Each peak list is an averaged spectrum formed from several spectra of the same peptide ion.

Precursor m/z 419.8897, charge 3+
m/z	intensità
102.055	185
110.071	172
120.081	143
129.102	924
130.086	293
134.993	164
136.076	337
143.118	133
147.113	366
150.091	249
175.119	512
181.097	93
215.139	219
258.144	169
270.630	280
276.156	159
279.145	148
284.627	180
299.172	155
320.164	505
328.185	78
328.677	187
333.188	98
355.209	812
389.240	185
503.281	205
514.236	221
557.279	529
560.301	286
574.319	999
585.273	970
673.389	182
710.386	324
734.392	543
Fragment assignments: 147.113 [y1]; 276.156 [y2]; 389.240 [y3]; 503.281 [y4]; 574.319 [y5]; 673.389 [y6]; 514.236 [b5]; 585.273 [b6]; 129.102 [y1-H2O]; 130.086 [y1-NH3]; 258.144 [y2-H2O]; 284.627 [b6-NH3++]; 557.279 [a6]; 299.172 [ANL internal]; 102.055 [imm. E]
Match: GDRANAVANLEK, 99%
Mods: none
Explained intensity: 52%
Order taken from the database: G1-N5

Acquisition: The sample was obtained from Escherichia coli. Fragmentation used: HCD.